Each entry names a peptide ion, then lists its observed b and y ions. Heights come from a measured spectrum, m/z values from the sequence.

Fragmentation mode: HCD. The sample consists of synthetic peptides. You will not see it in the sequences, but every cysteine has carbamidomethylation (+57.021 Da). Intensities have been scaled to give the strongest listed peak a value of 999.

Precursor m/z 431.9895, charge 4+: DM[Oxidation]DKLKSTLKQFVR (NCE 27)
175.119 320 y1
263.070 160 b2
274.187 240 y2
275.161 200 y4^2+
339.208 120 y5^2+
369.561 80 y9^3+
378.097 120 b3
395.750 80 y6^2+
417.705 40 b7^2+
421.256 999 y3
435.567 120 b11^3+
446.274 200 y7^2+
449.954 240 y11^3+
488.296 679 y12^3+
489.790 959 y8^2+
506.192 80 b4
524.771 120 b9^2+
537.308 240 y13^3+
549.314 759 y4
553.838 160 y9^2+
588.818 400 b10^2+
610.380 80 y10^2+
619.276 120 b5
677.409 120 y5
747.371 40 b6
1048.534 40 b9

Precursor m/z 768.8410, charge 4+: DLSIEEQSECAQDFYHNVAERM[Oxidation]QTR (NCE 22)
229.118 348 b2
316.150 257 b3
429.234 61 b4
558.277 61 b5
681.304 61 y16^3+
687.320 30 b6
724.318 91 y17^3+
753.329 242 y18^3+
784.375 30 y12^2+
796.015 212 y19^3+
815.378 30 b7
839.029 394 y20^3+
841.889 45 y13^2+
882.043 999 y21^3+
905.918 45 y14^2+
919.738 424 y22^3+
941.437 45 y15^2+
948.749 954 y23^3+
1021.452 76 y16^2+
1129.489 76 y18^2+

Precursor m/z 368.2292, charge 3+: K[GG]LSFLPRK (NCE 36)
147.113 40 y1
200.637 60 y3^2+
303.214 50 y2
356.229 30 b2
374.229 20 y6^2+
400.267 999 y3
443.261 60 b3
513.351 260 y4
590.330 20 b4
660.419 170 y5
747.451 290 y6
860.535 110 y7

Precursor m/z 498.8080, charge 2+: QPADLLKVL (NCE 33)
132.102 810 y1
226.119 27 b2
231.170 918 y2
293.220 54 y5^2+
297.156 54 b3
359.265 999 y3
433.261 189 b8^2+
434.779 108 y8^2+
472.349 486 y4
525.267 81 b5
585.433 243 y5
700.460 243 y6
771.497 270 y7
865.514 54 b8
868.550 27 y8

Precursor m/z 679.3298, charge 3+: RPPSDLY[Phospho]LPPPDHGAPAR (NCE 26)
175.119 30 y1
254.161 120 b2
304.667 80 y6^2+
343.209 30 y3
410.707 20 y8^2+
455.197 120 b7^2+
459.233 200 y9^2+
471.267 70 y5
507.759 999 y10^2+
511.739 160 b8^2+
553.273 30 b5
560.265 90 b9^2+
564.301 20 y11^2+
608.326 90 y6
783.361 60 b13^2+
820.406 220 y8
847.390 70 b15^2+
891.914 100 y16^2+
909.387 200 b7
917.459 290 y9
931.435 40 b17^2+
940.441 80 y17^2+
1014.512 180 y10
1022.471 629 b8
1119.523 70 b9

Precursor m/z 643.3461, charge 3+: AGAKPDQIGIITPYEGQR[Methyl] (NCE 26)
189.135 10 y1
328.198 20 b4
334.672 20 b7^2+
374.215 50 y3
382.190 420 y6^2+
391.214 20 b8^2+
419.725 190 b9^2+
432.714 230 y7^2+
476.267 170 b10^2+
489.256 10 y8^2+
503.257 50 y4
532.809 60 b11^2+
540.278 20 b6
583.332 240 b12^2+
666.321 80 y5
668.336 110 b7
763.373 999 y6
781.420 80 b8
838.442 440 b9
864.421 519 y7
951.526 420 b10
977.505 200 y8
1064.610 100 b11
1090.589 20 y9
1147.611 40 y10
1165.658 60 b12

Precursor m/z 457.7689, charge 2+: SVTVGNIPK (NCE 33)
147.113 100 y1
187.108 410 b2
244.166 999 y2
288.155 110 b3
314.195 20 y6^2+
357.250 80 y3
471.293 30 y4
528.314 589 y5
627.382 240 y6
728.430 649 y7

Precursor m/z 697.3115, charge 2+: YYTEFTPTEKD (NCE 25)
262.140 110 y2
327.134 509 b2
391.182 50 y3
428.182 160 b3
492.230 30 y4
534.248 80 y9^2+
557.224 40 b4
589.283 470 y5
615.780 50 y10^2+
690.330 340 y6
805.340 50 b6
837.399 340 y7
966.441 240 y8
1067.489 999 y9
1230.552 90 y10

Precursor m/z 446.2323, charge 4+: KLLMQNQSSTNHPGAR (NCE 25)
175.119 30 y1
200.619 120 y4^2+
242.186 80 b2
269.148 50 y5^2+
303.178 30 y3
307.688 30 b5^2+
326.170 100 y6^2+
355.270 270 b3
364.710 110 b6^2+
376.694 180 y7^2+
400.230 480 y4
420.210 759 y8^2+
428.739 80 b7^2+
432.873 10 y12^3+
463.726 999 y9^2+
472.255 20 b8^2+
476.553 30 y13^3+
486.311 340 b4
527.755 100 y10^2+
537.289 90 y5
584.776 160 y11^2+
614.369 160 b5
648.806 20 y12^2+
651.332 70 y6
728.412 70 b6
752.380 20 y7
839.412 50 y8
856.471 20 b7
926.444 30 y9

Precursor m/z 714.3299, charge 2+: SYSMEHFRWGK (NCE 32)
147.113 290 y1
204.134 140 y2
251.103 500 b2
338.135 509 b3
390.214 220 y3
415.725 300 y6^2+
480.246 140 y7^2+
545.766 260 y8^2+
546.315 200 y4
589.282 789 y9^2+
670.814 170 y10^2+
693.383 529 y5
735.277 150 b6
830.442 999 y6
959.485 669 y7
1038.446 140 b8
1177.557 839 y9

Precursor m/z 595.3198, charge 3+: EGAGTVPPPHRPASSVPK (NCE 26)
187.071 20 b2
244.166 50 y2
515.246 20 b6
538.304 30 y10^2+
586.830 80 y11^2+
635.357 999 y12^2+
684.891 140 y13^2+
685.388 80 y7
735.415 40 y14^2+
763.926 100 y15^2+
799.444 20 y16^2+
1075.601 10 y10

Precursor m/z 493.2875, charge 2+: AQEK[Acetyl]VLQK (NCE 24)
147.113 130 y1
200.103 519 b2
275.171 90 y2
329.146 80 b3
388.255 120 y3
393.740 30 y6^2+
457.769 140 y7^2+
487.324 90 y4
499.251 60 b4
598.320 80 b5
657.429 230 y5
711.404 60 b6
786.472 999 y6
839.462 50 b7